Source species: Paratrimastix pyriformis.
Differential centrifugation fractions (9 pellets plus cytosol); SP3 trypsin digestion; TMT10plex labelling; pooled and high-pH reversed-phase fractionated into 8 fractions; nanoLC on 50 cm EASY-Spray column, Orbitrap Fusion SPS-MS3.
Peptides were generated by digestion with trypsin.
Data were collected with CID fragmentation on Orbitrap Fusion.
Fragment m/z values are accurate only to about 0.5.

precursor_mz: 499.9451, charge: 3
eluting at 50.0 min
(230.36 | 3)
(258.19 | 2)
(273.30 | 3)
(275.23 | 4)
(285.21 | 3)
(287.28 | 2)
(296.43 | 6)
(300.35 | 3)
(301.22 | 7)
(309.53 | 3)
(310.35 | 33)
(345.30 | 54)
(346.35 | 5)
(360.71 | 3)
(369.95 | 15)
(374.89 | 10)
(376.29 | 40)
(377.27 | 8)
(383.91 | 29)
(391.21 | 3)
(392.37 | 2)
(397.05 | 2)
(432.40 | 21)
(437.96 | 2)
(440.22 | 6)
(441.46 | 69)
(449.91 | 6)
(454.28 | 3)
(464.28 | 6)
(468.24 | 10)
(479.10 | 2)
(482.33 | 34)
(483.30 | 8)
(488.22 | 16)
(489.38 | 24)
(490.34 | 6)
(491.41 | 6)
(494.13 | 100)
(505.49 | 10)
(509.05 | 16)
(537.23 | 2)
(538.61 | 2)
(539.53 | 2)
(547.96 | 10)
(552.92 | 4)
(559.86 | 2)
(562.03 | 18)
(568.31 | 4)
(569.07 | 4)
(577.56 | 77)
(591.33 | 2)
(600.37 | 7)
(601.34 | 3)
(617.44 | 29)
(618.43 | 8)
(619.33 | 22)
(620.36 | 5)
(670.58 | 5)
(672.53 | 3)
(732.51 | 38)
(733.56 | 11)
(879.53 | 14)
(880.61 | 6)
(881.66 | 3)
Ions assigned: 376.29 -> y1, 489.38 -> y2, 617.44 -> y3, 732.51 -> y4, 879.53 -> y5, 509.05 -> y6 2+, 577.56 -> y7 2+, 345.30 -> b1, 482.33 -> b2, 619.33 -> b3, 310.35 -> b3 2+, 383.91 -> b4 2+, 441.46 -> b5 2+, 505.49 -> b6 2+, 562.03 -> b7 2+, 600.37 -> y3-NH3, 464.28 -> b2-H2O, 432.40 -> b5-H2O 2+, 454.28 -> a2, 591.33 -> a3, 374.89 -> b4-H2O 2+ or b7 3+, 494.13 -> prec-H2O 3+, 377.27 -> y1 iso1, 483.30 -> b2 iso1, 490.34 -> y2 iso1, 618.43 -> y3 iso1, 620.36 -> b3 iso1, 733.56 -> y4 iso1, 880.61 -> y5 iso1
Hits:
1. (tmt)-DHHFDQIK(tmt) - 0.99
Monoisotopic mass: 1496.8142 Da
Precursor mass error: -0.5 ppm
Share of listed intensity explained: 81%
Cleavages seen: 7 of 7
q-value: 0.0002
Protein's organism: Paratrimastix pyriformis
Measured neutral mass: 1496.813 Da